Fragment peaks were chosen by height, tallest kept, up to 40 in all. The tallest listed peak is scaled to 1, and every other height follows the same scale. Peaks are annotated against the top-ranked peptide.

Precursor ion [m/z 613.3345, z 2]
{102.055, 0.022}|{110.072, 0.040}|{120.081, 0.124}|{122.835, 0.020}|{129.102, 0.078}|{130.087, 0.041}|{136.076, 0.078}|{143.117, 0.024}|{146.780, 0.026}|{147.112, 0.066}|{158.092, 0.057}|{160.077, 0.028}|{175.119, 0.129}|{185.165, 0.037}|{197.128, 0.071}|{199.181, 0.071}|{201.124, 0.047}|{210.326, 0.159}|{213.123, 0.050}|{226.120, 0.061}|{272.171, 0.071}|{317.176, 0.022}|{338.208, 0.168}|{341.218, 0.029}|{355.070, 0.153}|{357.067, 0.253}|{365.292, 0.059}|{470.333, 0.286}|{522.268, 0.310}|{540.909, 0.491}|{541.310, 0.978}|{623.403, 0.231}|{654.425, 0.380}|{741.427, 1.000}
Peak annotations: 175.119 (y1); 272.171 (y2); 541.310 (y5); 741.427 (y7); 338.208 (b3); 158.092 (y1-NH3); 197.128 (a2); 201.124 (SL internal)
Likeliest peptide: [-17.0265]-QILM[+15.9949]SLPTAPR [high, 99%]
Mods: cyclisation to pyroglutamate on the N-terminus and oxidation on M4
Chemical formula: C54H92N14O16S
Calculated monoisotopic mass: 1224.6536 Da
Error: +0.7 ppm
Share of listed intensity explained: 45%
Bonds covered: 5 of 10
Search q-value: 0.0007
Source protein: Uncharacterized protein (CHLRE_16g688050v5, A0A2K3CUK8)
Species: Chlamydomonas reinhardtii
Measured neutral mass: 1224.654 Da
Order not fixed by the main ion series: Q1-L3, S5-L6, P7-A9

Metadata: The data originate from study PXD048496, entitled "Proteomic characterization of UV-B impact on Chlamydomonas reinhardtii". Species: Chlamydomonas reinhardtii. Conditions of this sample: material: cells, membrane-enriched pellet; treatment: UV-B; time: 16 h; medium: High Salt Medium. Enzyme: trypsin. Measurements were performed with Q Exactive HF as the instrument.